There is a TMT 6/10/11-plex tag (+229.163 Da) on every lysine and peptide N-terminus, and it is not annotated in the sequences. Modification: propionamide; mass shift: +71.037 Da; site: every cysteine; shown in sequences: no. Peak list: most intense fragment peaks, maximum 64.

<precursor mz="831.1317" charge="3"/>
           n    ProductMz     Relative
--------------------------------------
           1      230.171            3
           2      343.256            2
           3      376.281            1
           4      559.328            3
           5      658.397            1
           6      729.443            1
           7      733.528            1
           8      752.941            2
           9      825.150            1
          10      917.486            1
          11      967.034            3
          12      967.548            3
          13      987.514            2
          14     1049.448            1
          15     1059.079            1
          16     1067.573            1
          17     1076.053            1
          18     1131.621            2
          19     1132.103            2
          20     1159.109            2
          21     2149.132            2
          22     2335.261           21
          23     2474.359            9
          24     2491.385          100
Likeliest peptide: LTDVAEECQNNQLKK, 90%
Modifications: only the fixed ones | Precursor error: +0.5 ppm | Share of listed intensity explained: 73% | Backbone bonds with an ion: 7 of 14 | Observed mass: 2490.373 Da | Order not fixed by the main ion series: T2-D3, C8-L13
Fragment ions: 230.17 is whole tag, 343.26 is b1, 376.28 is y1, 559.33 is b3, 658.40 is b4, 729.44 is b5, 733.53 is y2, 752.94 is y8 2+, 917.49 is y11 2+, 967.03 is y12 2+, 987.51 is b7, 2149.13 is y14, 2491.39 is p

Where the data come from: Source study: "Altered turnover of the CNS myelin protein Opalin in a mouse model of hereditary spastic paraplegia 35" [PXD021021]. Source species: Mus musculus. Recorded for this sample: material: brain myelin; mixed conditions: wild type and FA2H knockout at 6, 13 and 17 months. The protein sample was treated with trypsin for digestion. What were the spectra measured on? LTQ Orbitrap Velos. Multiply charged fragments may be listed at their singly charged m/z, since the data were charge-deconvoluted.